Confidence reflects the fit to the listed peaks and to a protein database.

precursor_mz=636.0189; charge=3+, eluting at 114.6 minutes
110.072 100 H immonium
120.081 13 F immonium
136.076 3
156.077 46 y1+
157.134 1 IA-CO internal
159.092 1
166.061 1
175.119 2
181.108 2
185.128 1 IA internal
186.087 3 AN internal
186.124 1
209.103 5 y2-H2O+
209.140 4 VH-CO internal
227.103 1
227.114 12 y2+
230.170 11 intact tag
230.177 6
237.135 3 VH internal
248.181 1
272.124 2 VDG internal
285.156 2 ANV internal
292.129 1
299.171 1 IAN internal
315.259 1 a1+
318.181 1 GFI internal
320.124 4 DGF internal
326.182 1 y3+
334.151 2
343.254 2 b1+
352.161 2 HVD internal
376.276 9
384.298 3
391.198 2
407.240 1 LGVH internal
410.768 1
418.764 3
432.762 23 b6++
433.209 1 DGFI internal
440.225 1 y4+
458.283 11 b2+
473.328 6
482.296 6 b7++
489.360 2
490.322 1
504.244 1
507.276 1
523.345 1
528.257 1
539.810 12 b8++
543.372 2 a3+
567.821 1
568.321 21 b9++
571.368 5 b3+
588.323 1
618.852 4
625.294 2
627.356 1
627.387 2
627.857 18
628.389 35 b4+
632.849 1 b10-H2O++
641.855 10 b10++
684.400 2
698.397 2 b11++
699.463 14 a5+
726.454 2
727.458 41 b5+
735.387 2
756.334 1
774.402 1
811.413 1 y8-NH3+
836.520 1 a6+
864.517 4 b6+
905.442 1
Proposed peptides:
1. (tmt)-IDLGVHVDGFIANVAH - confident
Modifications: a TMT 6/10/11-plex tag on the N-terminus | Calculated monoisotopic mass: 1905.0311 Da | Share of listed intensity explained: 81% | Bond coverage: 15 of 15 | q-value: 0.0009 | Taxon: Homo sapiens | Neutral mass: 1905.035 Da | Order not shown by the fragments: none

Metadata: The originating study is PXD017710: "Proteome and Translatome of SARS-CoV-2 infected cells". Sample organism: Homo sapiens. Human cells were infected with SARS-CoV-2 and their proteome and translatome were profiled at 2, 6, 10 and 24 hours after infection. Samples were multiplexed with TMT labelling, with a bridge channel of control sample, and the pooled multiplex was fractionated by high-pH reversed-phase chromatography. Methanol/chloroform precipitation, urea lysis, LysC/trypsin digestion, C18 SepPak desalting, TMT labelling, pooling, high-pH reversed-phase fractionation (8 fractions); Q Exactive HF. The sample: run type: fraction series; material: cells; fraction: 5. Proteolysis was carried out with trypsin. Spectra were acquired by HCD fragmentation; the instrument was Q Exactive HF.